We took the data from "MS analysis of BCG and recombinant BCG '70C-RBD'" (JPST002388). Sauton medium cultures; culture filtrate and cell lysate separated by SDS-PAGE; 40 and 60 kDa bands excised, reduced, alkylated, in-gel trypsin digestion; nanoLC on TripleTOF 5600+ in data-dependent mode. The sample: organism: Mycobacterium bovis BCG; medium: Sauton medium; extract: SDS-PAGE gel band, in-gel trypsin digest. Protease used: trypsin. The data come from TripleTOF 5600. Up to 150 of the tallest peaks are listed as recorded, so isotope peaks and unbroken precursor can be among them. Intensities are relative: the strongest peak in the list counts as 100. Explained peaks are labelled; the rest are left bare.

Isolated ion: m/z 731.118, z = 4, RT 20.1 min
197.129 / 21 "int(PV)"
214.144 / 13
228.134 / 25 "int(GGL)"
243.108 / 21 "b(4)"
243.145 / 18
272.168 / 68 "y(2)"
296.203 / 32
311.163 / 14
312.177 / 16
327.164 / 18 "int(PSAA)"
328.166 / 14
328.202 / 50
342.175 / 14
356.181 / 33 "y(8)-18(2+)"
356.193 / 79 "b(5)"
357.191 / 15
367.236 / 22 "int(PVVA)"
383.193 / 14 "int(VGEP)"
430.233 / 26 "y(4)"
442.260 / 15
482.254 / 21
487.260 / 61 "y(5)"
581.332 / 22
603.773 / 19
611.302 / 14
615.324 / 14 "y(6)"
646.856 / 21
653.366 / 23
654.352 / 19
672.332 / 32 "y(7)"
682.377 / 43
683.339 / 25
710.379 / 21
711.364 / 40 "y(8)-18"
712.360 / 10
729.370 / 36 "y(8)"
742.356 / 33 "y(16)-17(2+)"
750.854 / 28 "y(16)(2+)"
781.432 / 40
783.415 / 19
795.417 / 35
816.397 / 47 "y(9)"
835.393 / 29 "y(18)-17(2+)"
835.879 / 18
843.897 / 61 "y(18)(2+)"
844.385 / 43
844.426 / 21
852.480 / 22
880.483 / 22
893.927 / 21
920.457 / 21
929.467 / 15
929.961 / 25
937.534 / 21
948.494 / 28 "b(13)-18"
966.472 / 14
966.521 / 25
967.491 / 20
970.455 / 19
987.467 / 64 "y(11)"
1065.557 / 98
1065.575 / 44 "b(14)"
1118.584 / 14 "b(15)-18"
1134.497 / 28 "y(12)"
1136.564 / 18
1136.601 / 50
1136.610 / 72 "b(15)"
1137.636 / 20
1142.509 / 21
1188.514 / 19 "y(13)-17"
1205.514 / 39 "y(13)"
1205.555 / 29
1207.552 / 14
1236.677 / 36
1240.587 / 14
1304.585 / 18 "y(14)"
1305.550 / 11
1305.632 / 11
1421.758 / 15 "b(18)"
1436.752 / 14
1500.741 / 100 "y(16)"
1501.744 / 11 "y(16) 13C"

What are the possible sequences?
{"GAGGLPSAAIGGGVAVGEPVVAM[Oxidation]GNSGGQGGTPR": "confident"}

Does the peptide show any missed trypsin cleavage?
It has none.

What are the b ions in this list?
b4, b5, b14, b15 and b18.

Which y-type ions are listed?
y2, y4, y5, y6, y7, y8, y9, y11, y12, y13, y14, y16 and y18.

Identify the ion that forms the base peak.
m/z 1500.741 is due to y(16), that is, the last 16 residues (PVVAMGNSGGQGGTPR), charge 1+.